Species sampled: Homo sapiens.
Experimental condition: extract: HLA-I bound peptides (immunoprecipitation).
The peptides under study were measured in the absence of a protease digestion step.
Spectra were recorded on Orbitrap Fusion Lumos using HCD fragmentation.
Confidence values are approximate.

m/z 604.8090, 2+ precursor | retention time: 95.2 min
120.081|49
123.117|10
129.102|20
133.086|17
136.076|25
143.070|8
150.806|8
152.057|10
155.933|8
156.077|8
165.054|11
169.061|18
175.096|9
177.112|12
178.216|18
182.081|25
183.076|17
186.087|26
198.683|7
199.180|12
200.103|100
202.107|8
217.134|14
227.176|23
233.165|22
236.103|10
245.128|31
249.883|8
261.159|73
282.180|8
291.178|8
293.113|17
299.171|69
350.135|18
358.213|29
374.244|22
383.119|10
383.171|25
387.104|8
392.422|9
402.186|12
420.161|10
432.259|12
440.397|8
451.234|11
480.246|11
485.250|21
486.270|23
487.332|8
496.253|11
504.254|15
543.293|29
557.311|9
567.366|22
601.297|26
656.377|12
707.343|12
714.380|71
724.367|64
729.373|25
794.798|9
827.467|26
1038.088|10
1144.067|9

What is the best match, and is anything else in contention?
AQVWPFLGQY
Confidence: 99%

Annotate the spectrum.
200.103: b2
299.171: b3
724.367: y6
120.081: F immonium
543.293: internal PFLGQ
358.213: internal PFL
729.373: b6
182.081: y1
136.076: Y immonium
485.250: b4
350.135: y3-NH3
183.076: b2-NH3
293.113: y2-NH3
707.343: y6-NH3
480.246: y4

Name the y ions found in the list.
y1, y4 and y6.

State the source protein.
Extended synaptotagmin-1 (ESYT1, Q9BSJ8), residues 147 to 156.

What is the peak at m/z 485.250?
Peak m/z 485.250 -> b4: the first 4 residues (AQVW), charge 1+.

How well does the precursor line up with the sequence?
We calculate m/z 604.8086, so the error is +0.7 ppm.